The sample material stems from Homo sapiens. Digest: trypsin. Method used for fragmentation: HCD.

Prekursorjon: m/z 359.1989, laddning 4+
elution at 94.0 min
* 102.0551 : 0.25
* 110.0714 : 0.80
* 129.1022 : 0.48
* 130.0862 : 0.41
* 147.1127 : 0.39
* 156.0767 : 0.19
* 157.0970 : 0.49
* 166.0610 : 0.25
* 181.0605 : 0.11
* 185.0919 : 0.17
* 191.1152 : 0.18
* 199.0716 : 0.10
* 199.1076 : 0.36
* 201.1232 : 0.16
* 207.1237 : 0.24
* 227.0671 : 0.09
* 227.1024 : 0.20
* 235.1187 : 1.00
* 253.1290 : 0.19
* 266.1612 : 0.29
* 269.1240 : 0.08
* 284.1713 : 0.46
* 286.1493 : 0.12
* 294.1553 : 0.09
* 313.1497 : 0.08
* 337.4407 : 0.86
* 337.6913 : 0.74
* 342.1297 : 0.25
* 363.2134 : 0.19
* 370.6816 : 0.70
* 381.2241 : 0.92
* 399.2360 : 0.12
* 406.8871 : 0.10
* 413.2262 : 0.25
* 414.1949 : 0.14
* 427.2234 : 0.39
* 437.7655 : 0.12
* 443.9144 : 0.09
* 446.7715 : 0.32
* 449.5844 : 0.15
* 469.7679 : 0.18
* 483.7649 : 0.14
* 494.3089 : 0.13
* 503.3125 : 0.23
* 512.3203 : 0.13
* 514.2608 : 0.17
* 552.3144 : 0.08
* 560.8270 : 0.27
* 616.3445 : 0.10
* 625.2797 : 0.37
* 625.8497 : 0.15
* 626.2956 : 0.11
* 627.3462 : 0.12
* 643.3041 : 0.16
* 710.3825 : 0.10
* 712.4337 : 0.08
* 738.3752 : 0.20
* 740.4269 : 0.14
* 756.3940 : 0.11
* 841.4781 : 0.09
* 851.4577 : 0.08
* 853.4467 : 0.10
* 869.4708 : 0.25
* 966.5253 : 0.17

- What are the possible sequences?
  {"SPEDLERLLPHK": 0.99}

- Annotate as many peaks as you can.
  y1 = 147.1127, y2 = 284.1713, y3 = 381.2241, y3(2+) = 191.1152, y4 = 494.3089, y7(2+) = 446.7715, y8(2+) = 503.3125, y9(2+) = 560.8270, y11(3+) = 449.5844, y11(4+) = 337.4407, b2 = 185.0919, b7(2+) = 414.1949, y1-18 = 129.1022, y1-17 = 130.0862, y2-18 = 266.1612, y3-18 = 363.2134, y7-18(2+) = 437.7655, y9-17(2+) = 552.3144, y10-18(2+) = 616.3445, a2 = 157.0970, internal PED = 342.1297, internal LER = 399.2360, internal LERL = 512.3203, internal DLER = 514.2608, imm(E) = 102.0551, imm(H) = 110.0714, y11(4+) isotope = 337.6913